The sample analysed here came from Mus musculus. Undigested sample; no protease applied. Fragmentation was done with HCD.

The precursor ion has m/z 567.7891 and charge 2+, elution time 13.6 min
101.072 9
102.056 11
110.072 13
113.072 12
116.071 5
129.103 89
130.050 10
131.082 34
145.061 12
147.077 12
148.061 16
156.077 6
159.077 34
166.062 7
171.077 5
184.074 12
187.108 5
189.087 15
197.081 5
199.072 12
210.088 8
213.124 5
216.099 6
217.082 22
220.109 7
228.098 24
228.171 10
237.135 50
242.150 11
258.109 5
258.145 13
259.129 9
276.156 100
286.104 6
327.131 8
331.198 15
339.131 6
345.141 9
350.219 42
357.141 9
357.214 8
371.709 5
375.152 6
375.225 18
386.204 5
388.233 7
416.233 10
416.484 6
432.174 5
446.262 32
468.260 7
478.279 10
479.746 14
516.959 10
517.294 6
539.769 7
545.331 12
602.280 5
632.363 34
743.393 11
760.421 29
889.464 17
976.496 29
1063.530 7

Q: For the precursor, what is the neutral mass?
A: Using (m/z − 1.00728) × 2, the mass is 1133.564 Da.

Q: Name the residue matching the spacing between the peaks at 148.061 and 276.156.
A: The residue mass of lysine (K) is 128.095, which matches the gap of 128.095.

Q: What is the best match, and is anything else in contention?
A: ASSEQSVAVKE [high, 99%]

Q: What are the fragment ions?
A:
- immonium Q, 101.072
- immonium E, 102.056
- y1-H2O, 130.050
- a2, 131.082
- y1, 148.061
- b2, 159.077
- int SV, 187.108
- int SE-CO, 189.087
- int SE-H2O, 199.072
- int QS, 216.099
- int SE, 217.082
- b3-H2O, 228.098
- int VK, 228.171
- int EQ, 258.109
- y2-H2O, 258.145
- y2-NH3, 259.129
- y2, 276.156
- int SEQ-H2O, 327.131
- int SEQ, 345.141
- b4-H2O, 357.141
- y3-H2O, 357.214
- y7-H2O++, 371.709
- b4, 375.152
- y3, 375.225
- int QSVA, 386.204
- int SSEQ, 432.174
- y4, 446.262
- y9-H2O++, 479.746
- y5, 545.331
- y6, 632.363
- y7-NH3, 743.393
- y7, 760.421
- y8, 889.464
- y9, 976.496
- y10, 1063.530

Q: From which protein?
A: Brain acid soluble protein 1 (Basp1, Q91XV3), residues 216 to 226.